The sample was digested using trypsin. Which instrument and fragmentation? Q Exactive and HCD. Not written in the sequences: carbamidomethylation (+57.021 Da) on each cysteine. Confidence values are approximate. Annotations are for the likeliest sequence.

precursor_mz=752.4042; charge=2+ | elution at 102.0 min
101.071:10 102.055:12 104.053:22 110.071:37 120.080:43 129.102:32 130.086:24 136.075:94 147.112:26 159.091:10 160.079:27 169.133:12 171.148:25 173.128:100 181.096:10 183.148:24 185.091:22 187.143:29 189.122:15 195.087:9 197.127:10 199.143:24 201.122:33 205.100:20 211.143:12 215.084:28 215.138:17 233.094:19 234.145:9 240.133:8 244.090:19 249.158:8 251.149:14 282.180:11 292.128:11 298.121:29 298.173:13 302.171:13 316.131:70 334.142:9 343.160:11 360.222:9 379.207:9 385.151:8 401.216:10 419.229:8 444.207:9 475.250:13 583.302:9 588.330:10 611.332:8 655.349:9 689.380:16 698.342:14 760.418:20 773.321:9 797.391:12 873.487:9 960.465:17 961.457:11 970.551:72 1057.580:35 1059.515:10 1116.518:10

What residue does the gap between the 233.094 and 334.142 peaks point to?
Gap of 101.048 observed, consistent with residue mass 101.048 for threonine (T).

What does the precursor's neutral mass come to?
M = (m/z − 1.00728) × 2 = 1502.794 Da.

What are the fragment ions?
* 104.053 = immonium M
* 129.102 = y1-H2O
* 130.086 = y1-NH3
* 147.112 = y1
* 205.100 = a2
* 215.084 = b2-H2O
* 233.094 = b2
* 282.180 = int PIA
* 298.173 = int LSP
* 302.171 = int TLS
* 316.131 = b3-H2O
* 334.142 = b3
* 343.160 = int LDN
* 360.222 = y3
* 444.207 = int TLDN
* 475.250 = y4
* 588.330 = y5
* 689.380 = y6
* 760.418 = y7
* 970.551 = y9
* 1057.580 = y10

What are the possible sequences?
MTTLSPIATLDNVK
Assignment confidence: 0.99

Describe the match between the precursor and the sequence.
The m/z calculates to 752.4080, so the error is -5.0 ppm.